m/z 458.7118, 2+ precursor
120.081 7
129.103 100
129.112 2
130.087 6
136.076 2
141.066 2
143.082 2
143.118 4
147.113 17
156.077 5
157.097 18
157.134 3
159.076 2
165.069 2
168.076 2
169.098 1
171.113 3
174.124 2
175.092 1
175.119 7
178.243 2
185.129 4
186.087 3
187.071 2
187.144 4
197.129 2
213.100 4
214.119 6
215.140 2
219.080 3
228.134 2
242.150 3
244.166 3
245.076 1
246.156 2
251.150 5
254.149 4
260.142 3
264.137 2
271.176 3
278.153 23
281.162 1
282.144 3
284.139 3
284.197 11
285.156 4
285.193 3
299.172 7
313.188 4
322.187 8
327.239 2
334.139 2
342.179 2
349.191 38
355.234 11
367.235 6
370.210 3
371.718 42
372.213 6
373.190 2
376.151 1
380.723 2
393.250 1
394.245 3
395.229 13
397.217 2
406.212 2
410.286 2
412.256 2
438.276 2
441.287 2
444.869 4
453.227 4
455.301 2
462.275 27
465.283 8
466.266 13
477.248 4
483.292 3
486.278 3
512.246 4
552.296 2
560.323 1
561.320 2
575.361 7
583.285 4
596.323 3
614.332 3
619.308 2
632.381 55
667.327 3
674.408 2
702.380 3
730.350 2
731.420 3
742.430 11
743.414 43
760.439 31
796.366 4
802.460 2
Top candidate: ADFADLAGH [very likely, 90%]
Cleavages seen: 7 of 8; Neutral mass: 915.409 Da; Termini: one end was not made by the enzyme; Residues whose order the peaks leave open: A1-D2
Labelled peaks: 120.081 = imm. F; 156.077 = y_1; 583.285 = y_6; 213.100 = y_2; 512.246 = y_5; 284.139 = y_3; 187.071 = b_2; 334.139 = b_3; 730.350 = y_7; 397.217 = y_4; 159.076 = a_2

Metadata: Organism(s): Moorella thermoacetica ATCC 39073. Proteomics of the Moorella thermoacetica-CdS photosynthetic biohybrid system, aiming to clarify electron transport, CO2 fixation and energy production. Experimental condition: strain: ATCC 39073. Proteolytic enzyme: trypsin. Mass spectrometer Orbitrap Fusion Lumos, fragmentation HCD.